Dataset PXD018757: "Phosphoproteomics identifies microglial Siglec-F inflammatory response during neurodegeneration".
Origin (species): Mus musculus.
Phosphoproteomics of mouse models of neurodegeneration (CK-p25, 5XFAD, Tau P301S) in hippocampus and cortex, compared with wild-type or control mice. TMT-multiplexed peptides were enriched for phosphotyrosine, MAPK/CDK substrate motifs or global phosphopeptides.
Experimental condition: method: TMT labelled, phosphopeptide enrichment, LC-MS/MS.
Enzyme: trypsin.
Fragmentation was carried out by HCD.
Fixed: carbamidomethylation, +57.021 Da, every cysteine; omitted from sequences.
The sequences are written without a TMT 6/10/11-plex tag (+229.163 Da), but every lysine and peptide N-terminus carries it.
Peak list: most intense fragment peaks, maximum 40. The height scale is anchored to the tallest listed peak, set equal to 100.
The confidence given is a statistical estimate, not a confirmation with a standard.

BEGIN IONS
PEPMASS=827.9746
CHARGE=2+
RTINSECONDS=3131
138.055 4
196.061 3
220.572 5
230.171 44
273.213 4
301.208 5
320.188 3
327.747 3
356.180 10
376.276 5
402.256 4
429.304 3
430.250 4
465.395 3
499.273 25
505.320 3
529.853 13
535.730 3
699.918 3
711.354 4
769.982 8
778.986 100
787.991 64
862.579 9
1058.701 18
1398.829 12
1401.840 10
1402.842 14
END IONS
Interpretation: AES(+79.97)PVKEK
Assignment confidence: confident
Modified residues: phosphorylation on S3
Calculated monoisotopic mass: 1653.9311 Da
Precursor error: +2.1 ppm
Explained intensity: 60%
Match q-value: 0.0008
Species: Mus musculus
Precursor neutral mass: 1653.935 Da
Interpreted peaks: 376.276 y_1 +K; 505.320 y_2 +E; 862.579 y_3 +K; 1058.701 y_5 +PV; 529.853 y_5^2; 301.208 b_1 +A; 430.250 b_2 +E; 499.273 b_3-H3PO4; 273.213 a_1; 402.256 a_2; 778.986 p-H3PO4^2; 230.171 cleaved tag